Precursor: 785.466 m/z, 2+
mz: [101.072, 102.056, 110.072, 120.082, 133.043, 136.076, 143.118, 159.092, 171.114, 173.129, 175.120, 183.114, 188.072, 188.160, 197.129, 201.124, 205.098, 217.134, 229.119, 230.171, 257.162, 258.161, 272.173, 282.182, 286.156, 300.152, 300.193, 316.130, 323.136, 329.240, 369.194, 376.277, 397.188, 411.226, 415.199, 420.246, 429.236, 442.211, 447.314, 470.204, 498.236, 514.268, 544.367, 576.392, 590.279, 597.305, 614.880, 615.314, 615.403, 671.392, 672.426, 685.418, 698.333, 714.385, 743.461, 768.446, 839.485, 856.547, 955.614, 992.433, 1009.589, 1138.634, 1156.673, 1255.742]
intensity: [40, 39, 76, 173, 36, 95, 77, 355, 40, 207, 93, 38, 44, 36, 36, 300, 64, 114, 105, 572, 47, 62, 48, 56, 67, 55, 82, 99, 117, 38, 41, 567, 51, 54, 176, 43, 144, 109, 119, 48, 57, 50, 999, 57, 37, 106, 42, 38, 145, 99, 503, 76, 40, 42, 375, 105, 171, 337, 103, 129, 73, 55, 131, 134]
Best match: TVVEWVLAGAPAK[+229.1629] (prob. 99%)
PTMs: a TMT 6/10/11-plex tag on K13
Formula: C71[13C]4H121N16[15N]O19
Calculated monoisotopic mass: 1568.9129 Da
Bonds covered: 11 of 12
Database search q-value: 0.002
Protein's organism: Cupriavidus necator
Fragment ions:
102.056	immonium E
159.092	immonium W
173.129	a2
183.114	b2-18
201.124	b2
229.119	internal VE
230.171	intact tag
258.161	internal WV-28
282.182	b3-18
286.156	internal WV
300.193	b3
316.130	internal EW
376.277	y1
397.188	internal VEW-18
411.226	b4-18
415.199	internal VEW
429.236	b4
447.314	y2
514.268	internal VVEW
544.367	y3
597.305	b5-18
615.314	b5
615.403	y4
672.426	y5
714.385	b6
743.461	y6
856.547	y7
955.614	y8

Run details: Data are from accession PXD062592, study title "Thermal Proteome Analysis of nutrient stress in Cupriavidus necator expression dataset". The sample is from Cupriavidus necator H16. Recorded for this sample: strain: H16; material: cells. Digest: trypsin. Instrument: Q Exactive. These are deconvoluted peaks, so an ion of higher charge, the precursor included, can appear at its 1+ m/z.